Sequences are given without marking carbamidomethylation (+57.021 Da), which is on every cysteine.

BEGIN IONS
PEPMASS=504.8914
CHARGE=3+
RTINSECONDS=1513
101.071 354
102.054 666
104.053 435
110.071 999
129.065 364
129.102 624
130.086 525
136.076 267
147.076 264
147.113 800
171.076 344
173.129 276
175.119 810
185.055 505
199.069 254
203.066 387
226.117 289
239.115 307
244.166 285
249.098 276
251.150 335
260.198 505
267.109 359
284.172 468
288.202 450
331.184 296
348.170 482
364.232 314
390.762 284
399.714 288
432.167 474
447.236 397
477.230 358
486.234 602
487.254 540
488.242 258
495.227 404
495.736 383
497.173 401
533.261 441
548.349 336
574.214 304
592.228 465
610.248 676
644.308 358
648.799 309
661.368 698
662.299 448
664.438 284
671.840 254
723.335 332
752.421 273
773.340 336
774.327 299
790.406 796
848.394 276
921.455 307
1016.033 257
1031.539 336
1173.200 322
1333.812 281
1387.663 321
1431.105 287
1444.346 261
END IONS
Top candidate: TDSSNSMETLYHK (very strong, 99%)
PTMs: none; Precursor error: -2.5 ppm; Matched intensity: 33%; Backbone bonds with an ion: 7 of 12
What each peak is: [(102.054, "immonium E"), (104.053, "immonium M"), (110.071, "immonium H"), (129.102, "y1-H2O"), (130.086, "y1-NH3"), (136.076, "immonium Y"), (147.113, "y1"), (199.069, "b2-H2O"), (284.172, "y2"), (331.184, "y5^2"), (447.236, "y3"), (495.736, "y8-H2O^2"), (574.214, "b6-H2O"), (648.799, "y11^2"), (661.368, "y5"), (790.406, "y6"), (921.455, "y7")]

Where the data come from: Sample conditions: run type: standard. These are HCD spectra. Material: synthetic peptides.